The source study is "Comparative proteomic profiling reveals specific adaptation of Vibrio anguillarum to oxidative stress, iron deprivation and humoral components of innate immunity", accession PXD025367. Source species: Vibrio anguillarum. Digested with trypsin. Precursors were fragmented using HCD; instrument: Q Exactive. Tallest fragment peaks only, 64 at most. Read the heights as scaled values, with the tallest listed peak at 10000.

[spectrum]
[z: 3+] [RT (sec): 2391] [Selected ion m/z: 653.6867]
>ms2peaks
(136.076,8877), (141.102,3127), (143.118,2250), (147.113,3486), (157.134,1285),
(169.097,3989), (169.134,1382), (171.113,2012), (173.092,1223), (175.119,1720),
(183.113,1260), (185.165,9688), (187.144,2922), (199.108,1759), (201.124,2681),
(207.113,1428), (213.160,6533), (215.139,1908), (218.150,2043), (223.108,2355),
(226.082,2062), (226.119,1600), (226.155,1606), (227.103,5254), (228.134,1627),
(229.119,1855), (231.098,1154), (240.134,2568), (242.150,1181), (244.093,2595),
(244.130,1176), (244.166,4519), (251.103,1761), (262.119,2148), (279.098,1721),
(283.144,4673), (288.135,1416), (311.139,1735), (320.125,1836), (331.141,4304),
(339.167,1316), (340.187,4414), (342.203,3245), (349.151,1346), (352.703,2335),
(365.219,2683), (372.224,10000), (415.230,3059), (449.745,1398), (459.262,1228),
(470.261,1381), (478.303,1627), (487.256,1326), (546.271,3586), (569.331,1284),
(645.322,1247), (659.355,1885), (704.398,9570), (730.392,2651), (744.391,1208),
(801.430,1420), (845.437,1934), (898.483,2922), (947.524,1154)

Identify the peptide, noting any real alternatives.
IVEVAGINESGSVPELFAK
How sure: 0.99
Other contenders: none

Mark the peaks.
147.113 y_1, 183.113 y_3++, 185.165 a_2, 201.124 y_2-NH3, 213.160 b_2, 218.150 y_2, 226.119 int(GSV-H2O), 228.134 int(VAG), 242.150 int(AGI), 244.130 int(GSV), 340.187 int(PEL), 342.203 b_3, 352.703 y_6++, 365.219 y_3, 478.303 y_4, 487.256 int(PELF), 569.331 b_6, 704.398 y_6, 947.524 y_9

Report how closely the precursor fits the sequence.
The m/z calculates to 653.6860, so the error is +1.1 ppm.

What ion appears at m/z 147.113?
That peak, m/z 147.113, is y_1: the last residue (K), charge 1+.

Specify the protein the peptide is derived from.
Na(+)-translocating NADH-quinone reductase subunit C (nqrC, Q75R62), residues 49 to 67.

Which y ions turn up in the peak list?
y1, y2, y3, y4, y6 and y9.